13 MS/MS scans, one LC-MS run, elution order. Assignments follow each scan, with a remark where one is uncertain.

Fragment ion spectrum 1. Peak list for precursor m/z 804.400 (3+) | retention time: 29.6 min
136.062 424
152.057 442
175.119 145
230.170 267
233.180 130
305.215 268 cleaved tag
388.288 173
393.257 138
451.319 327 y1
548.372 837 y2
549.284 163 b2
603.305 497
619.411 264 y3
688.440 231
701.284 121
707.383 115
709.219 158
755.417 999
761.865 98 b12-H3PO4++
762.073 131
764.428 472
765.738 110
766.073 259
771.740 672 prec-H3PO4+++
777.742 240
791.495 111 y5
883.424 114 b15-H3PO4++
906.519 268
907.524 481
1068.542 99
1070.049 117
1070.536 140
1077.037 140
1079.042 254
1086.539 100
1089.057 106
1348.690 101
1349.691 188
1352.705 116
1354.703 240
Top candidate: (+304.21)-EDGRS(+79.97)SSGPPHETAAPK(+304.21)
Assignment confidence: long shot
Lower-ranked matches: (+304.21)-EDGRSSS(+79.97)GPPHETAAPK(+304.21) [long shot]; (+304.21)-EDGRSS(+79.97)SGPPHETAAPK(+304.21) [long shot]
These differ only in where the modification sits.

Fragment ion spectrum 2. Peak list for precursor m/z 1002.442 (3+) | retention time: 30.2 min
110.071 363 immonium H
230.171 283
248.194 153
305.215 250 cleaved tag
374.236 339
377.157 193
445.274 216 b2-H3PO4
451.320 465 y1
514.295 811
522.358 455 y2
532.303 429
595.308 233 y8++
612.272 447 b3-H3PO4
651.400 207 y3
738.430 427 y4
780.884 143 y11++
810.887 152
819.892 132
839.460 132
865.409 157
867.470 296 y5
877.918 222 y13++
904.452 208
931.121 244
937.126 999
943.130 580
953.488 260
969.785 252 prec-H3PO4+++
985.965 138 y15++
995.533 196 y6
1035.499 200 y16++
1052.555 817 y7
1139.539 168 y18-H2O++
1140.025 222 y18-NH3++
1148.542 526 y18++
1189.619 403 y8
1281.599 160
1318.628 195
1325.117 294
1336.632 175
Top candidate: (+304.21)-S(+79.97)AS(+79.97)PEVSEGHENQHGQESEAK(+304.21)
Assignment confidence: near certain
Lower-ranked matches: -
Modified residues: a TMTpro tag on the N-terminus, phosphorylation on S1, phosphorylation on S3 and a TMTpro tag on K21; Elemental formula: C105[13C]14H189N31[15N]4O51P2

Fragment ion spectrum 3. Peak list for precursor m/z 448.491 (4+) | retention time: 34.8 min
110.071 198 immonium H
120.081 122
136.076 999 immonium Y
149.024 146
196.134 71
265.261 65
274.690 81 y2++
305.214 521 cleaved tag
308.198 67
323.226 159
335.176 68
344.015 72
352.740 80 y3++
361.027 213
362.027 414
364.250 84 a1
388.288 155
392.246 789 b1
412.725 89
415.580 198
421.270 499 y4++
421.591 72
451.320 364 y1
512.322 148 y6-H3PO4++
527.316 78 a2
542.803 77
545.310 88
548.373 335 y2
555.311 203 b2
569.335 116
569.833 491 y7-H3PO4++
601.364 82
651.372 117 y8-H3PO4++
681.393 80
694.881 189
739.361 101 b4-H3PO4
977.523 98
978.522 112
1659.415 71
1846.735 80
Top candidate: (+304.21)-SYDS(+79.97)LHRPK(+304.21)
Assignment confidence: near certain
Lower-ranked matches: -
Modified residues: a TMTpro tag on the N-terminus, phosphorylation on S4 and a TMTpro tag on K9; Elemental formula: C64[13C]14H126N17[15N]4O24P

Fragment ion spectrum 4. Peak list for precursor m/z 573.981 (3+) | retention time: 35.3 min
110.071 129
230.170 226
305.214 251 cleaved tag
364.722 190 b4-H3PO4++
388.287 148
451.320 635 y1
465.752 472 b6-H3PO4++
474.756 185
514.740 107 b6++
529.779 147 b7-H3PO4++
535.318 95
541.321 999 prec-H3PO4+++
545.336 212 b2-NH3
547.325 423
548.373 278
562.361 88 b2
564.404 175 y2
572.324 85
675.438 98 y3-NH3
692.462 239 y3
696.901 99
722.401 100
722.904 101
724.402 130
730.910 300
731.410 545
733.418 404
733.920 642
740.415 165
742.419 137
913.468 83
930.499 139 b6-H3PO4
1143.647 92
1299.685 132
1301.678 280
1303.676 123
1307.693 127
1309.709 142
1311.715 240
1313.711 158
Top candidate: (+304.21)-TRPS(+79.97)SDQLK(+304.21)
Assignment confidence: very likely
Lower-ranked matches: -
Modified residues: a TMTpro tag on the N-terminus, phosphorylation on S4 and a TMTpro tag on K9; Elemental formula: C58[13C]14H125N16[15N]4O25P

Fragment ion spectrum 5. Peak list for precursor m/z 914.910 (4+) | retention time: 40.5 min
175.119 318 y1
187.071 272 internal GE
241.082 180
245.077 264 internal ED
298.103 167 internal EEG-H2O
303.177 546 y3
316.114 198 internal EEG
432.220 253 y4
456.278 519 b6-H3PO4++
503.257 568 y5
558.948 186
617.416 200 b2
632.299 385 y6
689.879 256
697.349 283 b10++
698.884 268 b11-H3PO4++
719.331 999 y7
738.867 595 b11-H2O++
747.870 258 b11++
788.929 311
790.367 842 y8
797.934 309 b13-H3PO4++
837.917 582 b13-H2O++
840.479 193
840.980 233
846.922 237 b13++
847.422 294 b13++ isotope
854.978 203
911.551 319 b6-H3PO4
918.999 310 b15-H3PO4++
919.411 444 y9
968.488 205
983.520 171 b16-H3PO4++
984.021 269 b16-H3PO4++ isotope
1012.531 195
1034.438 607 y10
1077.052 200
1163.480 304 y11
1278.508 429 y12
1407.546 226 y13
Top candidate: (+304.21)-RRPGAS(+79.97)PTGETPTIEEGEEDEDEASEAEGAR
Assignment confidence: near certain
Lower-ranked matches: -
Modified residues: a TMTpro tag on the N-terminus and phosphorylation on S6; Elemental formula: C138[13C]7H232N41[15N]2O65P

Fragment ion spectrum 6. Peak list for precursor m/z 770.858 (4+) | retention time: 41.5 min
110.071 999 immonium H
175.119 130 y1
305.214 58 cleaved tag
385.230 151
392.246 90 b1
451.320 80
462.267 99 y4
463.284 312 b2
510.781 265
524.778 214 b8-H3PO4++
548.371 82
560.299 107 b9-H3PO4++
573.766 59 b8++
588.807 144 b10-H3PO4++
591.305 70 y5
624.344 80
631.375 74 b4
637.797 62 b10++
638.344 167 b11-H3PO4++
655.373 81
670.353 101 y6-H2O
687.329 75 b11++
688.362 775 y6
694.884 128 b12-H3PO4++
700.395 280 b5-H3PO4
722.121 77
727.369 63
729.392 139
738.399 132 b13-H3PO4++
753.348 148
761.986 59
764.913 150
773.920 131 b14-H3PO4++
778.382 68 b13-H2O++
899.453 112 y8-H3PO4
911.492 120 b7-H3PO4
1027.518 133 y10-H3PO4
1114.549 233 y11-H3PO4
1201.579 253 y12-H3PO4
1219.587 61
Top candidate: (+304.21)-SAPAS(+79.97)PNHAGVLSAHSSGAQT(+79.97)PESLSR
Assignment confidence: near certain
Lower-ranked matches: -
Modified residues: a TMTpro tag on the N-terminus, phosphorylation on S5 and phosphorylation on T21; Elemental formula: C116[13C]7H201N37[15N]2O49P2

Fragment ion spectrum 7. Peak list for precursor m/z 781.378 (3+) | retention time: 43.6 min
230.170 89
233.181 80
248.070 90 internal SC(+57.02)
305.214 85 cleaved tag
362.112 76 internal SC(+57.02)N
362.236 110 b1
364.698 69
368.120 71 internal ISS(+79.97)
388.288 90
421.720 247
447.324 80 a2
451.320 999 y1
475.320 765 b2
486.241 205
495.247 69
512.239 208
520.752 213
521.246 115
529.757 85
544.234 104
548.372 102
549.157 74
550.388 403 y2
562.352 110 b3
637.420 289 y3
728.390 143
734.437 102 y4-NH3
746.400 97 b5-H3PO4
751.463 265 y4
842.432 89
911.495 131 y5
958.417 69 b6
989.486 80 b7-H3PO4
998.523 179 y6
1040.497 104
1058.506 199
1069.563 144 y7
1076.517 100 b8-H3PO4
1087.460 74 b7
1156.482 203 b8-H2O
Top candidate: (+304.21)-GISS(+79.97)DNESVASC(+57.02)NSVK(+304.21)
Assignment confidence: very likely
Lower-ranked matches: -
Modified residues: a TMTpro tag on the N-terminus, phosphorylation on S4, carbamidomethylation on C12 and a TMTpro tag on K16; Elemental formula: C80[13C]14H159N22[15N]4O38PS

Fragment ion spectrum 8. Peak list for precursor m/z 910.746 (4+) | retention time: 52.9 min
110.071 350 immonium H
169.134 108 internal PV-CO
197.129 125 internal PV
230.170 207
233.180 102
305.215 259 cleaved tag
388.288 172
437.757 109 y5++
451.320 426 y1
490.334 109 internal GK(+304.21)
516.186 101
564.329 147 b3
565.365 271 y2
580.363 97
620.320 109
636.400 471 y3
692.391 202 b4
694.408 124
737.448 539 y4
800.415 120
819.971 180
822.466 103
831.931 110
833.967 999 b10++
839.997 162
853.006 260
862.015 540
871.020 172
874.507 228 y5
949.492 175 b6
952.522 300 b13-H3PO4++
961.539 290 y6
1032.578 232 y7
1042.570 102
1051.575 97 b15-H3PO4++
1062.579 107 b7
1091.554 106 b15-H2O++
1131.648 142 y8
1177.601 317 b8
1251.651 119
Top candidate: (+304.21)-STAQQELDGK(+304.21)PAS(+79.97)PTPVIVASHTANK(+304.21)
Assignment confidence: near certain
Lower-ranked matches: -
Modified residues: a TMTpro tag on the N-terminus, a TMTpro tag on K10, phosphorylation on S13 and a TMTpro tag on K26; Elemental formula: C137[13C]21H263N36[15N]6O52P

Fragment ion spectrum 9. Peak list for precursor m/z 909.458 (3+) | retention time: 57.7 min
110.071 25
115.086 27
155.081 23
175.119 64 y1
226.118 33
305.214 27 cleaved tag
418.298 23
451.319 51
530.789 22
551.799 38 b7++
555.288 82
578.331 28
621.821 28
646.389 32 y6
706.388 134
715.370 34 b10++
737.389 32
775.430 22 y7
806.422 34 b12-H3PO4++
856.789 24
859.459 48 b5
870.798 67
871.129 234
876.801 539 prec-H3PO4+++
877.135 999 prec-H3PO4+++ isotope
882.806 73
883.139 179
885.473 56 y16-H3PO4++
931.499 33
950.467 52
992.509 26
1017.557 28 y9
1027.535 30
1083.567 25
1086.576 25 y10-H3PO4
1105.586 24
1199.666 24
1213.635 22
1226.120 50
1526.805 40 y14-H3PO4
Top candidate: (+304.21)-DRGPESRPTELS(+79.97)LEELSISAR
Assignment confidence: very likely
Lower-ranked matches: -
Modified residues: a TMTpro tag on the N-terminus and phosphorylation on S12; Elemental formula: C105[13C]7H190N31[15N]2O43P

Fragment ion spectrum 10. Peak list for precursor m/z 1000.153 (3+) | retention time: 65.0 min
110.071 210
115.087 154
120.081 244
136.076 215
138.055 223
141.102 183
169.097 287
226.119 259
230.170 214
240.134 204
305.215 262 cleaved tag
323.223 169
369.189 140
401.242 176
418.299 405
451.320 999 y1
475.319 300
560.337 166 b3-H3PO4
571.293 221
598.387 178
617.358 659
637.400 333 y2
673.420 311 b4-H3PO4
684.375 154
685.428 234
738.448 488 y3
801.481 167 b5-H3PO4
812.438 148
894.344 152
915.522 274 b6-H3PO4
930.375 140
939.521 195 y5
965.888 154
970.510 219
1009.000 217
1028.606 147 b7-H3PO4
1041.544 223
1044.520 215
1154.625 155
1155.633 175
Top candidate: (+304.21)-SVS(+79.97)IQNITGVGNDENM(+15.99)SNTWK(+304.21)
Assignment confidence: likely
Lower-ranked matches: (+304.21)-S(+79.97)VSIQNITGVGNDENM(+15.99)SNTWK(+304.21) [long shot]
These differ only in where the modification sits.

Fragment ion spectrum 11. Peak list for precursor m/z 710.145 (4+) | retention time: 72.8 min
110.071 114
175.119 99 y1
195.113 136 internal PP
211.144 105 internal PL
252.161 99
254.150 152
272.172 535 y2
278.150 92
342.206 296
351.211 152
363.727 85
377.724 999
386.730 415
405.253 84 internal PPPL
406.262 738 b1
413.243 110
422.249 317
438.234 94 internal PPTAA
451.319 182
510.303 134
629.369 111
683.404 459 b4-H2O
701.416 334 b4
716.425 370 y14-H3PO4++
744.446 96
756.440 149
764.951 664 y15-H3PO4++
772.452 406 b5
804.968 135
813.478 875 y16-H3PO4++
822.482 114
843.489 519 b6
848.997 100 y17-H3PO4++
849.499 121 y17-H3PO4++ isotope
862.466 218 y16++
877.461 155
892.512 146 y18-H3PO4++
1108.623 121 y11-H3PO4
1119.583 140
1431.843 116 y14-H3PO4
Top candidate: (+304.21)-TPPTAALSAPPPLISTLGGRPVS(+79.97)PR
Assignment confidence: likely
Lower-ranked matches: (+304.21)-TPPTAALSAPPPLIS(+79.97)TLGGRPVSPR [long shot]; (+304.21)-TPPTAALSAPPPLIST(+79.97)LGGRPVSPR [long shot]
These differ only in where the modification sits.

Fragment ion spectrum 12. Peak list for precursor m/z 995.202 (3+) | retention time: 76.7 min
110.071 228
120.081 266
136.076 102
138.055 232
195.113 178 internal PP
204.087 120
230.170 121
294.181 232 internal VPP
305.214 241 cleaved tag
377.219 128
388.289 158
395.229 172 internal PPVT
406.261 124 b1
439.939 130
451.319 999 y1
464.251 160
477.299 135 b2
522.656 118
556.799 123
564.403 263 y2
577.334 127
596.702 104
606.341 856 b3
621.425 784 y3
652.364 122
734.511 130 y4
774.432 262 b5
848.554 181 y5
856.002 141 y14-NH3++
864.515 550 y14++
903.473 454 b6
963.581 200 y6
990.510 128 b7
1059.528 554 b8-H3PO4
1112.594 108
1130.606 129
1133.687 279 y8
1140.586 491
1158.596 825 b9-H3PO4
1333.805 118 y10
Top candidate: (+304.21)-TAEPAESS(+79.97)VPPVTSIGIDNLGLK(+304.21)
Assignment confidence: very likely
Lower-ranked matches: (+304.21)-TAEPAES(+79.97)SVPPVTSIGIDNLGLK(+304.21) [long shot]
These differ only in where the modification sits.
Modified residues: a TMTpro tag on the N-terminus, phosphorylation on S8 and a TMTpro tag on K23; Elemental formula: C116[13C]14H218N27[15N]4O45P

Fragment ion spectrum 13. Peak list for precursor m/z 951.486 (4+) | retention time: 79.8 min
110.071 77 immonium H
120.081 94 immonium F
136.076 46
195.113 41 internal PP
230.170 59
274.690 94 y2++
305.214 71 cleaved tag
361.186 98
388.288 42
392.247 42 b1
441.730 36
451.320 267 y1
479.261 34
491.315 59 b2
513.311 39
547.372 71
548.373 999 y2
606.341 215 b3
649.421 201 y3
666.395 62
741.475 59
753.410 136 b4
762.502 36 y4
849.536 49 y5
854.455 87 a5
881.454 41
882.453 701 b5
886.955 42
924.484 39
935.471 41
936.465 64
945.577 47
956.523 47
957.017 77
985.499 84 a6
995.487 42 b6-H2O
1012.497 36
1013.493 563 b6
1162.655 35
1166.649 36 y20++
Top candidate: (+304.21)-SVDFEMPPPS(+79.97)PPLNLHELSGPAEGASLTPK(+304.21)
Assignment confidence: likely
Lower-ranked matches: (+304.21)-SVDFEMPPPSPPLNLHELS(+79.97)GPAEGASLTPK(+304.21) [long shot]
These differ only in where the modification sits.

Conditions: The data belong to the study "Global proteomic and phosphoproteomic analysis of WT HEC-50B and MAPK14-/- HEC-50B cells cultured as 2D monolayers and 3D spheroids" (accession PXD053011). Taxonomy: Homo sapiens. The sample: strain: HEC-50B; material: cells; time: 12 days culture; extract: phosphopeptides (Fe-NTA enrichment); mixed conditions: wild type and MAPK14 knockout, 2D monolayer and 3D spheroid; fraction: 1. The protease here was trypsin. Recorded with HCD fragmentation (instrument: Orbitrap Exploris 480).